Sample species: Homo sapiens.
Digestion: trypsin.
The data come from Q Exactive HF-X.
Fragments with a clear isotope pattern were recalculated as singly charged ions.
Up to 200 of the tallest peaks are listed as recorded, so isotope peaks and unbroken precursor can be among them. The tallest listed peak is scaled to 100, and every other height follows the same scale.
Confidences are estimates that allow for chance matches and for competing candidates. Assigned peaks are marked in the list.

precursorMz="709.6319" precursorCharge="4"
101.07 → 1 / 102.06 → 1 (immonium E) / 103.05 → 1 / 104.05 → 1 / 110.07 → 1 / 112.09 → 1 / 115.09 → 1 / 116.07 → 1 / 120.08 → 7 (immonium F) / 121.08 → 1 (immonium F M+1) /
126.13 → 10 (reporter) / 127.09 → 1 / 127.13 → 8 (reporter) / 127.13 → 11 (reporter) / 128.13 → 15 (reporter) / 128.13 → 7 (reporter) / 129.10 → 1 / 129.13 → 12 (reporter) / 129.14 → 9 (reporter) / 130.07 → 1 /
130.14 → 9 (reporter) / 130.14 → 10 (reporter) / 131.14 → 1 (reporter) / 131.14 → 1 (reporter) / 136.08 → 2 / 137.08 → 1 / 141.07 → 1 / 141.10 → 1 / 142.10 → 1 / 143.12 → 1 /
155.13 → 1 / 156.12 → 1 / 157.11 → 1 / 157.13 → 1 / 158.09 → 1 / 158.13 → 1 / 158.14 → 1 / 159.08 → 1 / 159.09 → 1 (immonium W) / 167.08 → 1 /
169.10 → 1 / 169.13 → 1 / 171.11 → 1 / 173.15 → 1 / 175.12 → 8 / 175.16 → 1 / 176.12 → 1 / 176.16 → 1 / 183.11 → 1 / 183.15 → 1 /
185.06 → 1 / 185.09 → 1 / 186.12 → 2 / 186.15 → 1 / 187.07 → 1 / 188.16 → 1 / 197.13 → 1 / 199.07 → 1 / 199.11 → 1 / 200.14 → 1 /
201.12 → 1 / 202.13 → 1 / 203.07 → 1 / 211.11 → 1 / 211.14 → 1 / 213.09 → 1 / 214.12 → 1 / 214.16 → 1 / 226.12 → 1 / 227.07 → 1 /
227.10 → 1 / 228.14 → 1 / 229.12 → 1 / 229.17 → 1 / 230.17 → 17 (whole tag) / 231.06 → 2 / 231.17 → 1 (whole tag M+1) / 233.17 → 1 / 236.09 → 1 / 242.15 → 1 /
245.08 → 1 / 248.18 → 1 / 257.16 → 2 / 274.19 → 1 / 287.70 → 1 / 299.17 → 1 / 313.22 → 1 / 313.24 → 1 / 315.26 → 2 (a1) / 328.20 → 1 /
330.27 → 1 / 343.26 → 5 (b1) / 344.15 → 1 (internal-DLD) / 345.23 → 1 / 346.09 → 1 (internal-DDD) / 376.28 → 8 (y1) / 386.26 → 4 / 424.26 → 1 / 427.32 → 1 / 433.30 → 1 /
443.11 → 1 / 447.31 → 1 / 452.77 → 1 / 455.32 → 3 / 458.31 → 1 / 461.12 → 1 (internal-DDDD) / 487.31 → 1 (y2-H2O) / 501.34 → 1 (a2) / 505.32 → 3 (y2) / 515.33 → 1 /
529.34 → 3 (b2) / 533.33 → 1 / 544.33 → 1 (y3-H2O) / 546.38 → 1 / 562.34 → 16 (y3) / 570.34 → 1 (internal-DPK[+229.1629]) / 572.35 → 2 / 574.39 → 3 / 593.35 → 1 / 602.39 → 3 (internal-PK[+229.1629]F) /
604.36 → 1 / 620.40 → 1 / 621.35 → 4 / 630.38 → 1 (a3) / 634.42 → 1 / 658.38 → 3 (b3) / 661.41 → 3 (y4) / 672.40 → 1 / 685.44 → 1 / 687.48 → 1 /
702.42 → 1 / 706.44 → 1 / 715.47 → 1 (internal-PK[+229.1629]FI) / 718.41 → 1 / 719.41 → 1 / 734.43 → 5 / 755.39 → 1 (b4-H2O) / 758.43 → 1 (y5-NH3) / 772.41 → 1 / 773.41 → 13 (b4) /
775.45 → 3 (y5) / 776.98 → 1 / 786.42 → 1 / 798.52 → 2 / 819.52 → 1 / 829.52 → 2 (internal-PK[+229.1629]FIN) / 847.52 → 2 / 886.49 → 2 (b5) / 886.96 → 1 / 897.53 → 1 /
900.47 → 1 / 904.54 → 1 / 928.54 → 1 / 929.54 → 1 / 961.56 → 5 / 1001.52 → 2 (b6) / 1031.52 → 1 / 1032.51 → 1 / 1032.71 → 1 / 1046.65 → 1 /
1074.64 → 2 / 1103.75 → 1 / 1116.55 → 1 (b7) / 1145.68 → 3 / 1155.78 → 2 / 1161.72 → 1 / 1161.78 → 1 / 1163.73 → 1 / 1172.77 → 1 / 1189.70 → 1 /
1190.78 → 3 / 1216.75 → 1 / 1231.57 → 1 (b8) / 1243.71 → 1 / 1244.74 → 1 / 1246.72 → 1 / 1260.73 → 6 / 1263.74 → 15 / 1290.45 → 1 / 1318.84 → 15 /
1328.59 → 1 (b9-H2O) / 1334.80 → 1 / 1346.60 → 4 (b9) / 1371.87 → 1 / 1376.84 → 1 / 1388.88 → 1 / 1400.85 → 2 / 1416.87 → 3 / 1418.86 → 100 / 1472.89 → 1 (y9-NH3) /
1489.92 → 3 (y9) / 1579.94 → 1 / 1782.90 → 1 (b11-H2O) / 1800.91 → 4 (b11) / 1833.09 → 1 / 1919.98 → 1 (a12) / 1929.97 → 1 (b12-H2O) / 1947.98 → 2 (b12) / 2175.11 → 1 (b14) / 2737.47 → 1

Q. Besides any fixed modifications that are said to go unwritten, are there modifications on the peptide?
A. Yes. To report: a TMT 6/10/11-plex tag on the N-terminus, a TMT 6/10/11-plex tag on K11 and a TMT 6/10/11-plex tag on K18.

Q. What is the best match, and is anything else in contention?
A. [+229.1629]-IWEDLDDDDPK[+229.1629]FINVGEK[+229.1629] (firm, 99%)

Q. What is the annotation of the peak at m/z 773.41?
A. m/z 773.41 = b4; the first 4 residues (IWED), charge 1+.